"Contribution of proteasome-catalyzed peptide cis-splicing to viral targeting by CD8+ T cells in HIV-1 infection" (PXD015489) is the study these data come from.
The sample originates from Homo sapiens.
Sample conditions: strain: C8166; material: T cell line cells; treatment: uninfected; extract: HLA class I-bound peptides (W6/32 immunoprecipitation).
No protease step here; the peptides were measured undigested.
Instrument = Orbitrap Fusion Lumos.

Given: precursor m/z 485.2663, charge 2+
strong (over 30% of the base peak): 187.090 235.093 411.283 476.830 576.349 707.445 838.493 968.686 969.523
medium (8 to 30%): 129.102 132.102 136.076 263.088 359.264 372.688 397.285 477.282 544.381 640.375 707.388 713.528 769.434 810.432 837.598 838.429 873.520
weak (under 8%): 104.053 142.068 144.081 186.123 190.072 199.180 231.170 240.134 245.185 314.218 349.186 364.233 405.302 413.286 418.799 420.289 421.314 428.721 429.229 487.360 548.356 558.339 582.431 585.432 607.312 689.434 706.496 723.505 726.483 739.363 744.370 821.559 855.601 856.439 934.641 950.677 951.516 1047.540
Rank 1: MMYGKKVL
Match probability: 0.99
Alternatives: -
Matched intensity: 41%
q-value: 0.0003
Protein match: Chromodomain-helicase-DNA-binding protein 6 (CHD6, Q8TD26)
Organism: Homo sapiens
Precursor neutral mass: 968.518 Da
Peaks accounted for:
- 969.523: parent
- 707.445: y6
- 235.093: a2
- 263.088: b2
- 544.381: y5
- 477.282: internal YGKK
- 810.432: a7
- 132.102: y1
- 359.264: y3
- 838.429: b7
- 136.076: immonium Y
- 739.363: b6
- 413.286: internal GKKV
- 349.186: internal YGK
- 104.053: immonium M
- 487.360: y4
- 231.170: y2
- 314.218: internal GKK